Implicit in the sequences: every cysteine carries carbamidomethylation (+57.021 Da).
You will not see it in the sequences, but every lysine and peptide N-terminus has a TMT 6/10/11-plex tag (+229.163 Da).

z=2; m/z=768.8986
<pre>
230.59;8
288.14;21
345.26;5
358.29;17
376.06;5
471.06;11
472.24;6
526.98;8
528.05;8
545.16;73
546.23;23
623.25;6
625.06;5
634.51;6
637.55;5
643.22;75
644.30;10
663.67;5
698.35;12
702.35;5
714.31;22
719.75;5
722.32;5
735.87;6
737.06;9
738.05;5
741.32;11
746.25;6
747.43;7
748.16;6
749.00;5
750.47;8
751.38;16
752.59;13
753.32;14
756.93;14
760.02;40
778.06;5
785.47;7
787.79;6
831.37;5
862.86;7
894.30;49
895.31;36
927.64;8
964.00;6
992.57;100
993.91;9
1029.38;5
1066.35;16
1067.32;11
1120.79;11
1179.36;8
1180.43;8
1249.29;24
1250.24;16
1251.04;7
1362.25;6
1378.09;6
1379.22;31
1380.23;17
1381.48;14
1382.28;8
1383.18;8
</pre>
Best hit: QLGDAYDQEIR - near certain
Modifications: only the fixed ones
Formula: C63[13C]4H106N17[15N]O23
Bond coverage: 6 of 10
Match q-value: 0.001
Termini: one end was not made by the enzyme
Residues the ladder does not order: G3-D4, Y6-D7, Q8-E9, I10-R11
Interpreted peaks: y2 288.14; b1 358.29; b2 471.06; b3 or y4-NH3 528.05; y4 545.16; y4+i 546.23; b4 643.22; b4+i 644.30; b5 714.31; precursor-H2O^2 760.02; y7 894.30; y7+i 895.31; b7 992.57; y9 1066.35; y9+i 1067.32; y10 1179.36; b9 1249.29; b9+i 1250.24

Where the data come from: The study covers Homo sapiens and Mus musculus. The sample: material: hippocampus; tmt channels: Ubqln2 knockout and wild type littermates mixed; method: TMT10-plex SPS-MS3, Orbitrap Fusion; fraction: 7. Proteolysis: trypsin. The fragmentation method was CID. Fragment masses are of low resolution, good to about 0.5 m/z.